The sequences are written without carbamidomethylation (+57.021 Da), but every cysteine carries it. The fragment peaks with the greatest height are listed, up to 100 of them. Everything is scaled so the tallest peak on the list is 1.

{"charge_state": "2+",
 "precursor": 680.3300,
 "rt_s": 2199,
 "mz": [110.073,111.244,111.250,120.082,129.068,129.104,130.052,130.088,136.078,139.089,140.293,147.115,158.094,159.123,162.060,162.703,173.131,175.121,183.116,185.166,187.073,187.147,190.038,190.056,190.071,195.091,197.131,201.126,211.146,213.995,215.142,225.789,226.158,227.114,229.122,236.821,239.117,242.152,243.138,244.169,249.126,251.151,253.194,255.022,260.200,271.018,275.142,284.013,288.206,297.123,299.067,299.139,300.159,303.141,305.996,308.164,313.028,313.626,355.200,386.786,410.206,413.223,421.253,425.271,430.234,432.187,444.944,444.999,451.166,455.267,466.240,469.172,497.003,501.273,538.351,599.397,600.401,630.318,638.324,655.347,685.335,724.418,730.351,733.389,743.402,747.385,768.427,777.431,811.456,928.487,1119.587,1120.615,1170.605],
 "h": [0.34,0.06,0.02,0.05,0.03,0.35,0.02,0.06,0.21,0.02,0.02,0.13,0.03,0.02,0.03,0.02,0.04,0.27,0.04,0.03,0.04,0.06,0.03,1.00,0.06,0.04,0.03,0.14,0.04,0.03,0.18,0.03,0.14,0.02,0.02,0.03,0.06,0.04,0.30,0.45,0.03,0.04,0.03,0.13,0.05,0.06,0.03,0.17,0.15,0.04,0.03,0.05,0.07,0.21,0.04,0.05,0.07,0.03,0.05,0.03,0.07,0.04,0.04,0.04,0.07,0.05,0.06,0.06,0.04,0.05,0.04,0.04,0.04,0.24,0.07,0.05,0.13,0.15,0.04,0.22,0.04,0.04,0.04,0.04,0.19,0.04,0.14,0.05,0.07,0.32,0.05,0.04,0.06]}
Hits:
- (ac)-M(ox)LEGQLEAGEPK: firm, 99%
Mods: acetylation on the N-terminus and oxidation on M1; Chemical formula: C57H94N14O22S; Calculated mass: 1358.6388 Da; Share of listed intensity explained: 42%; Bond coverage: 9 of 11; Neutral mass: 1358.645 Da; Order taken from the database: G4-Q5, G9-E10
Peaks accounted for: {"129.104": "y1-18", "130.088": "y1-17", "147.115": "y1", "162.060": "a1", "190.056": "b1", "226.158": "y2-18", "244.169": "y2", "300.159": "int. LEG", "303.141": "b2", "355.200": "y3-18", "430.234": "y4", "432.187": "b3", "501.273": "y5", "630.318": "y6", "730.351": "b6", "743.402": "y7", "928.487": "y9", "1170.605": "y11"}

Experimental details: Species: Homo sapiens. Fragmentation technique: HCD.